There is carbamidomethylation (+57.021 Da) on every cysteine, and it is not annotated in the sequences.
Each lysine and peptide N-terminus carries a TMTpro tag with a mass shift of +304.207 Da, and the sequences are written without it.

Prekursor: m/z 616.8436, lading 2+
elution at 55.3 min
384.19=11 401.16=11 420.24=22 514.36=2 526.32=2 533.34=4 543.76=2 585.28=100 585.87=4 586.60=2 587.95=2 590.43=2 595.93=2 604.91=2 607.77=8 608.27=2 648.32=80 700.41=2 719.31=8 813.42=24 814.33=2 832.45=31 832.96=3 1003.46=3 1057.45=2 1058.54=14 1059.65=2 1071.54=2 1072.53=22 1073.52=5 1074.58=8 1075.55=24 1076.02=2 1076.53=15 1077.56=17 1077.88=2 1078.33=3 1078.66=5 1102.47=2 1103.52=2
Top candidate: DLDAIPER (near certain)
PTMs: only the fixed ones | Calculated monoisotopic mass: 1231.6733 Da | Intensity explained: 70% | Bonds covered: 6 of 7 | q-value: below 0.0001 | Protein: Probable cytochrome c oxidase subunit 2 (KY5_2141c, A0A291Q615) | Neutral mass: 1231.673 Da | Stretches of unproven order: P6-E7
Ion assignments:
384.19 → y3-NH3
401.16 → y3
420.24 → b1
514.36 → y4
533.34 → b2
585.28 → y5
607.77 → p-H2O²⁺
648.32 → b3
700.41 → y6
719.31 → b4
813.42 → y7
814.33 → y7 13C
832.45 → b5
1058.54 → b7
1059.65 → b7 13C

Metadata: Organism: Streptomyces formicae. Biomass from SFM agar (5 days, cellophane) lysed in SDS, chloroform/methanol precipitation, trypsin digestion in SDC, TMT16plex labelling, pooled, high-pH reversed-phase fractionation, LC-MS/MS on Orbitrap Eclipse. Peptides were generated by digestion with trypsin. Run on Orbitrap Eclipse, fragmented with CID. The fragment scans are low resolution (about ±0.5 m/z).